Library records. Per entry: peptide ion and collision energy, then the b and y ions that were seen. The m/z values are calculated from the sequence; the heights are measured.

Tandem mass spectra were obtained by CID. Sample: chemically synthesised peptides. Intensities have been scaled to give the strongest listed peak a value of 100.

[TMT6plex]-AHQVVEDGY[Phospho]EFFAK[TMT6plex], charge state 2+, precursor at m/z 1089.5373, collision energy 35
376.276	18	y1
438.266	9	b2
447.313	10	y2
566.325	19	b3
594.381	6	y3
643.289	2	y8^2
665.393	25	b4
719.316	2	b10^2
741.450	12	y4
764.462	17	b5
792.850	1	b11^2
806.879	2	y11^2
866.385	3	b12^2
870.492	5	y5
893.504	19	b6
901.903	3	b13^2
939.437	11	y13^2
1008.531	100	b7
1065.553	8	b8
1113.522	5	y6
1170.543	67	y7
1285.570	17	y8
1308.582	3	b9
1414.613	6	y9
1437.625	6	b10
1513.681	17	y10
1584.693	4	b11
1612.750	9	y11
1731.762	3	b12
1740.808	2	y12
1802.799	8	b13
1877.867	3	y13

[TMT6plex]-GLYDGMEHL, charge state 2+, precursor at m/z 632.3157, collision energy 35
269.161	19	y2
287.192	1	b1
398.203	4	y3
400.276	3	b2
489.223	1	y8^2
529.244	2	y4
563.339	6	b3
566.768	100	b8^2
586.265	30	y5
678.366	53	b4
701.292	3	y6
735.387	11	b5
864.356	2	y7
866.428	23	b6
977.440	3	y8
995.471	98	b7

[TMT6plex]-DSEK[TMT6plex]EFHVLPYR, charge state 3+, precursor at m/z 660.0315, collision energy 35
338.182	1	y2
345.197	23	b1
392.727	4	y6^2
432.229	5	b2
435.235	26	y3
459.768	11	b4^2
466.261	3	y7^2
524.290	70	b5^2
530.782	4	y8^2
548.319	36	y4
561.272	19	b3
597.824	55	b6^2
647.388	33	y5
666.353	91	b7^2
709.411	39	y9^2
715.888	100	b8^2
772.430	99	b9^2
773.933	21	y10^2
784.446	19	y6
817.449	76	y11^2
820.956	4	b10^2
902.488	60	b11^2
918.530	3	b4
931.515	25	y7
1047.572	4	b5
1060.557	5	y8
1194.641	4	b6